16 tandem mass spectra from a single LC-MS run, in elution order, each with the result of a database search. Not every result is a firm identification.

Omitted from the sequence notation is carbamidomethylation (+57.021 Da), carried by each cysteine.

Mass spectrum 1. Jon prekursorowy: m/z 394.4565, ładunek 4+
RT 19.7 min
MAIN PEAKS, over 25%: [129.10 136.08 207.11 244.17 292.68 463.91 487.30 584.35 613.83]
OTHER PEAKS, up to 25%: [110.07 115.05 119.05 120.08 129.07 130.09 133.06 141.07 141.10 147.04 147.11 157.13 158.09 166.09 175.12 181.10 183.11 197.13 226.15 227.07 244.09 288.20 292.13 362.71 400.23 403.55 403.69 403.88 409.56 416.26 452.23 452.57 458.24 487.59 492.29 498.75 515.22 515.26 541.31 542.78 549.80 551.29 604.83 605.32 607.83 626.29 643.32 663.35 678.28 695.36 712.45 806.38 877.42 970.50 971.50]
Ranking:
  GGAYQDRDKPAQIR (confidence 99%)
Molecular formula: C66H107N23O22
Monoisotopic mass: 1573.7961 Da
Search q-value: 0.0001
Marked peaks:
115.05 b(2)
129.07 internal GA
136.08 Imm-Y
158.09 a(3)
175.12 y(1)
226.15 internal KP
244.09 internal QD
288.20 y(2)
292.13 internal YQ
292.68 y(5)++
400.23 internal RDK
409.56 y(10)+++
416.26 y(3)
463.91 y(11)+++
487.30 y(4)
487.59 y(12)+++
492.29 y(8)++
515.22 internal QDRD
515.26 internal DRDK
549.80 y(9)++
584.35 y(5)
604.83 y(10)-H2O++
605.32 y(10)-NH3++
613.83 y(10)++
695.36 y(11)++
712.45 y(6)

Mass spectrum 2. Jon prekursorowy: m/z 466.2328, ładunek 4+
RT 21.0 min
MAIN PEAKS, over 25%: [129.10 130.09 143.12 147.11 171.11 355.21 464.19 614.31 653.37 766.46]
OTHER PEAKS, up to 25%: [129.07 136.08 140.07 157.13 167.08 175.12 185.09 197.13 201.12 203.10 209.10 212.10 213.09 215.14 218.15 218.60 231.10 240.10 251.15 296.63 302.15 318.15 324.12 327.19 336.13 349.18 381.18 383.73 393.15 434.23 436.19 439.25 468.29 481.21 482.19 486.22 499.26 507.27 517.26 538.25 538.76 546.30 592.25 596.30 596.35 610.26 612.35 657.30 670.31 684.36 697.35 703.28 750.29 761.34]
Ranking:
  ESHGAQQQTEIGQLHAK (confidence 99%)
Molecular formula: C77H124N26O28
Monoisotopic mass: 1860.9078 Da
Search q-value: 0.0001
Marked peaks:
129.10 y(1)-H2O
130.09 y(1)-NH3
147.11 y(1)
201.12 y(2)-NH3
218.15 y(2)
296.63 b(6)-H2O++
327.19 y(6)++
336.13 b(3)-H2O
355.21 y(3)
383.73 y(7)++
393.15 b(4)-H2O
439.25 y(8)-H2O++
464.19 b(5)-H2O
468.29 y(4)
482.19 b(5)
592.25 b(6)-H2O
596.35 y(5)
610.26 b(6)
653.37 y(6)
766.46 y(7)

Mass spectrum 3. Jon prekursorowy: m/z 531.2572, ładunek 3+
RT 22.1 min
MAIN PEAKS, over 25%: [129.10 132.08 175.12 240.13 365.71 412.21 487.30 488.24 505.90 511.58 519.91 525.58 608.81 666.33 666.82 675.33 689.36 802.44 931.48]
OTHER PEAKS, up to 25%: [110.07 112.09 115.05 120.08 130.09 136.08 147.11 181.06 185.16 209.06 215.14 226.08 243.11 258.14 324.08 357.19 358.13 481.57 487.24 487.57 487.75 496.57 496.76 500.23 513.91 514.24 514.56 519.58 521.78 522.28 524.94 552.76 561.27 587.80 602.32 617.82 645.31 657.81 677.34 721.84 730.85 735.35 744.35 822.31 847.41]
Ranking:
  NQDLEFDRNRER (confidence 99%)
Molecular formula: C64H102N24O24
Monoisotopic mass: 1590.7499 Da
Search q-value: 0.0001
Marked peaks:
112.09 Imm-R-NH3
120.08 Imm-F
175.12 y(1)
226.08 b(2)-NH3
243.11 b(2)
357.19 y(5)-NH3++
358.13 b(3)
365.71 y(5)++
412.21 y(9)+++
487.75 y(7)-H2O++
488.24 y(7)-NH3++
496.76 y(7)++
525.58 parent-NH3+++
552.76 y(8)-NH3++
561.27 y(8)++
608.81 y(9)-H2O++
617.82 y(9)++
666.33 y(10)-H2O++
666.82 y(10)-NH3++
675.33 y(10)++
730.85 y(11)-NH3++

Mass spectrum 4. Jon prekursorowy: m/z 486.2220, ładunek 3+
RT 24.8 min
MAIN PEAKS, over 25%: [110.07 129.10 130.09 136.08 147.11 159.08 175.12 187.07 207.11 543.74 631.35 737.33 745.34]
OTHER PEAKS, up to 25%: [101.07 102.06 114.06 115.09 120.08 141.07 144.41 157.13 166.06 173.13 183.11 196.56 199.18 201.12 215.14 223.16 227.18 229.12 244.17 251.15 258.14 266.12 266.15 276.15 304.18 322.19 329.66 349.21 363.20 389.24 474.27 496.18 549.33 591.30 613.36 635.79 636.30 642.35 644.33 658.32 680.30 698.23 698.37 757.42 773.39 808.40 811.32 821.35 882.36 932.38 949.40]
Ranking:
  DAALHQDDSDLEK (confidence 99%)
Molecular formula: C59H93N17O26
Monoisotopic mass: 1455.6478 Da
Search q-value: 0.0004
Marked peaks:
101.07 Imm-Q
102.06 Imm-E
110.07 Imm-H
129.10 y(1)-H2O
130.09 y(1)-NH3
147.11 y(1)
159.08 a(2)
187.07 b(2)
258.14 y(2)-H2O
276.15 y(2)
322.19 internal ALH
389.24 y(3)
496.18 internal HQDD
543.74 y(9)++
591.30 y(5)
635.79 y(11)++
636.30 y(11)++ 13C
821.35 y(7)
932.38 y(8)-NH3

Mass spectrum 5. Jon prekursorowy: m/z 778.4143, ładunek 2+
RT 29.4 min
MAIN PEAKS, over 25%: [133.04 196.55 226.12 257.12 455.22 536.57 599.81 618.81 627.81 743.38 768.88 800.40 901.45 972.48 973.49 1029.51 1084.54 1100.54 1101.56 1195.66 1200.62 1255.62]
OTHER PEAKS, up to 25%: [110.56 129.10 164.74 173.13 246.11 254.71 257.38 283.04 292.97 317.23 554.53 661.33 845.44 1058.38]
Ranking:
  AGQVVQQALQDDRK (confidence 90%)
Molecular formula: C64H110N22O23
Monoisotopic mass: 1554.8114 Da
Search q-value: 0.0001
Marked peaks:
129.10 y(1)-H2O
257.12 b(3)
661.33 y(5)
845.44 y(7)
973.49 y(8)
1084.54 y(9)-NH3
1101.56 y(9)
1200.62 y(10)

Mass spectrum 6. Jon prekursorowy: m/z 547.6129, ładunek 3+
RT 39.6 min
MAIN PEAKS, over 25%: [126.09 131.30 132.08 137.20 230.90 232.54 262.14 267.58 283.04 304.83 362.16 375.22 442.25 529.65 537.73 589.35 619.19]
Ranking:
  NQSEHTQVQTLLDK (confidence 60%)
Marked peaks:
262.14 y(2)
375.22 y(3)
589.35 y(5)

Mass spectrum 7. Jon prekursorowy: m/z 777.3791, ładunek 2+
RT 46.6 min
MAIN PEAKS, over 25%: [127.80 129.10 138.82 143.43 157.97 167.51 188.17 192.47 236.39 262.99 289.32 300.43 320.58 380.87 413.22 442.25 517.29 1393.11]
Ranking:
  KYMEENELLQEK (confidence 60%)
Marked peaks:
129.10 y(1)-H2O
517.29 y(4)

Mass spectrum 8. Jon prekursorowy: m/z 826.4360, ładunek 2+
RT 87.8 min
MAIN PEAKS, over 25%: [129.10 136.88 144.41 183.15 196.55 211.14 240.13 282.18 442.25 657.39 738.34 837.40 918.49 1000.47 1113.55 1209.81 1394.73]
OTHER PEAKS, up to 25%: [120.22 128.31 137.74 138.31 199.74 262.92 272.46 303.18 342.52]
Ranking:
  EKPLALYVFSQDNK (confidence 90%)
Molecular formula: C76H118N18O23
Monoisotopic mass: 1650.8617 Da
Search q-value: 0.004
Marked peaks:
129.10 y(1)-H2O
240.13 b(2)-H2O
282.18 internal PLA
657.39 internal PLALYV
738.34 y(6)
837.40 y(7)
1000.47 y(8)
1113.55 y(9)
1394.73 y(12)

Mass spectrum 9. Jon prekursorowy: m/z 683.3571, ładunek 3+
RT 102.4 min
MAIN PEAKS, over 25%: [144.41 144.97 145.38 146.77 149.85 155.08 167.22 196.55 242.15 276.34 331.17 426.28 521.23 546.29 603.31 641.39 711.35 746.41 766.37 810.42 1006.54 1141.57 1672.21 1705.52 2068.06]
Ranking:
  LAEM[Oxidation]LHVPVYLYGEAAQK (confidence 90%)
Molecular formula: C94H146N22O27S
Monoisotopic mass: 2047.0448 Da
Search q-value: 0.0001
Marked peaks:
546.29 y(5)
603.31 y(6)
711.35 b(6)
766.37 y(7)
810.42 b(7)
1006.54 b(9)
1141.57 y(10)

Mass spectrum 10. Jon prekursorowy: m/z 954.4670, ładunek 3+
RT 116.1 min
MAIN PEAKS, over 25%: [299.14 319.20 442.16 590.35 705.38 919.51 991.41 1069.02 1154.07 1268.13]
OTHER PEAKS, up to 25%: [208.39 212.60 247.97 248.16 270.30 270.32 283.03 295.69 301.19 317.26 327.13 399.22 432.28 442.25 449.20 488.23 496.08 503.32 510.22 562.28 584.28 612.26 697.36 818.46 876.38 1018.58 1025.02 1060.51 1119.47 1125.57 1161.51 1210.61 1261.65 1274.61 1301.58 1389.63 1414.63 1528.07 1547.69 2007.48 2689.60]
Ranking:
  YYDLGLPYRDQTDDQVTIDSALATK (confidence 99%)
Molecular formula: C126H193N31O45
Monoisotopic mass: 2860.3767 Da
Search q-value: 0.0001
Marked peaks:
248.16 y(2)
299.14 a(2)
301.19 y(3)-H2O
319.20 y(3)
327.13 b(2)
399.22 internal DLGL
432.28 y(4)
442.16 b(3)
449.20 internal YDLG
503.32 y(5)
562.28 b(9)-H2O++
590.35 y(6)
612.26 b(5)
705.38 y(7)
818.46 y(8)
919.51 y(9)
1018.58 y(10)
1060.51 y(19)-NH3++
1069.02 y(19)++
1125.57 y(20)++
1154.07 y(21)++
1210.61 y(22)++
1261.65 y(12)
1268.13 y(23)++

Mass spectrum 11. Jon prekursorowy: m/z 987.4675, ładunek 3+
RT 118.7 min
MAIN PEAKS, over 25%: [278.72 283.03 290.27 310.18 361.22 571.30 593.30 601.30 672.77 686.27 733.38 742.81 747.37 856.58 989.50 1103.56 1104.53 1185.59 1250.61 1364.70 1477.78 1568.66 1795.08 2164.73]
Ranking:
  ASEEAFSEHMDHIILFNNAASLGDVSR (confidence 90%)
Molecular formula: C127H194N36O44S
Monoisotopic mass: 2959.3770 Da
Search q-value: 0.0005
Marked peaks:
361.22 y(3)
686.27 b(12)++
733.38 y(7)
742.81 b(13)++
989.50 y(10)
1250.61 y(12)

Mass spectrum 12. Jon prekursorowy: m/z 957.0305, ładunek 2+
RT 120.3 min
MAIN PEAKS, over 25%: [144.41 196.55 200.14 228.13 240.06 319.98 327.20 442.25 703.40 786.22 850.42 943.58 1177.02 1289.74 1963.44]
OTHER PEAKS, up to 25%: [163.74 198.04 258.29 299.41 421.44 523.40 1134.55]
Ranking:
  NIVLDDGKEILLGDLGTK (confidence 60%)
Marked peaks:
200.14 a(2)
228.13 b(2)
327.20 b(3)
703.40 y(7)

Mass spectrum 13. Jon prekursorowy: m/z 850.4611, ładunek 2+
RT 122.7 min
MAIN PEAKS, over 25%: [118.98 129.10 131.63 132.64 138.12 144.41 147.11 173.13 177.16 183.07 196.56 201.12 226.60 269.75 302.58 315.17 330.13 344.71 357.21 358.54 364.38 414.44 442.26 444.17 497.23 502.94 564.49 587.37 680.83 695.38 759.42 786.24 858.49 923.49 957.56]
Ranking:
  SINAEEVVVGDLVEVK (confidence 90%)
Molecular formula: C74H126N18O27
Monoisotopic mass: 1698.9040 Da
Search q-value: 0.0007
Marked peaks:
129.10 y(1)-H2O
147.11 y(1)
173.13 a(2)
201.12 b(2)
315.17 b(3)
330.13 internal AEE
357.21 y(3)-H2O
444.17 internal NAEE
497.23 b(5)-H2O
587.37 y(5)
759.42 y(7)
858.49 y(8)
923.49 b(9)-H2O
957.56 y(9)

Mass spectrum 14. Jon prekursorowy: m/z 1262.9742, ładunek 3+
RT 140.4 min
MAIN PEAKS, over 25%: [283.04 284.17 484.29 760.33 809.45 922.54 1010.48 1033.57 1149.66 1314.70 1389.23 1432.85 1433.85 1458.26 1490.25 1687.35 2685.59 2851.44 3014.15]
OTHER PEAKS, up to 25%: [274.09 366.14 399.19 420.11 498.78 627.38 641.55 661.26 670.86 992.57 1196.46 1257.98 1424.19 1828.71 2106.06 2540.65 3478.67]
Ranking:
  TATEEEVLHSITEVNENSSFHGLIVQLPLDSIHK (confidence 90%)
Molecular formula: C166H264N44O57
Monoisotopic mass: 3785.9112 Da
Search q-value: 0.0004
Marked peaks:
284.17 y(2)
484.29 y(4)
661.26 b(6)
760.33 b(7)
809.45 y(7)
922.54 y(8)
1010.48 b(9)
1033.57 y(9)-NH3
1149.66 y(10)
1389.23 y(25)++
1424.19 b(26)-H2O++
1432.85 y(13)
1433.85 y(13) 13C
1687.35 b(31)-NH3++

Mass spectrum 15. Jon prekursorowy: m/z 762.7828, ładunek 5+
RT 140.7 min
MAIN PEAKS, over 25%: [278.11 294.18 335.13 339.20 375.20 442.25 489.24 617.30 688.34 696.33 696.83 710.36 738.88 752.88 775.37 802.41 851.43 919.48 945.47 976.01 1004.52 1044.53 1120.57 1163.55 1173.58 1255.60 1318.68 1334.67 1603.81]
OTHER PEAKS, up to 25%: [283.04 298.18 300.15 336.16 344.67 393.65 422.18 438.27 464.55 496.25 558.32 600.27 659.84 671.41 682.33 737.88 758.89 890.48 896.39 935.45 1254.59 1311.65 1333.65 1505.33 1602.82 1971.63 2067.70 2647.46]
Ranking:
  SPILFLHSEDDHLVPIQVAEQMHEVAVSAQNAER (confidence 90%)
Molecular formula: C166H261N47O54S
Monoisotopic mass: 3808.8843 Da
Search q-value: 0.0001
Marked peaks:
298.18 b(3)
300.15 y(5)-H2O++
336.16 y(6)-NH3++
339.20 internal PIQ
344.67 y(6)++
375.20 y(3)
438.27 internal VPIQ
464.55 b(12)+++
489.24 y(4)
558.32 b(5)
600.27 y(5)-NH3
617.30 y(5)
671.41 b(6)
688.34 y(6)
696.33 b(12)++
696.83 b(12)++ 13C
752.88 b(13)++
775.37 y(7)
802.41 b(14)++
945.47 y(9)
1044.53 y(10)
1173.58 y(11)
1254.59 b(11)
1255.60 b(11) 13C
1603.81 b(14)

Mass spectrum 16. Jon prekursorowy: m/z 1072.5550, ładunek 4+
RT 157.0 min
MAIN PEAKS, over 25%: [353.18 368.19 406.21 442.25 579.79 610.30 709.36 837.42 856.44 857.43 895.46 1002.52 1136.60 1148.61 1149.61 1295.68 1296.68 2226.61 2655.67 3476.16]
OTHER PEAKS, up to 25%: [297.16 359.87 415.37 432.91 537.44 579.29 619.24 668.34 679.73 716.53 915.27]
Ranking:
  GATPQAAAQVLQWVSFADSEIIPPASAWVFPTLGIMQFNK (confidence 60%)
Marked peaks:
297.16 internal PQA
353.18 internal PPAS
368.19 internal PQAA
579.29 b(7)-H2O
610.30 internal PPASAW
668.34 b(8)
837.42 y(7)
895.46 b(10)
1002.52 y(18)++
1136.60 b(12)
1148.61 y(10)
1149.61 y(10) 13C
1295.68 y(11)
1296.68 y(11) 13C

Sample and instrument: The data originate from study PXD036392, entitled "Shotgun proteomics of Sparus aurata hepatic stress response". Sample origin: Sparus aurata. The sample: material: liver; trial: overcrowding; time: 54 days. The peptides result from digestion with trypsin. Mass spectrometer used: Q Exactive.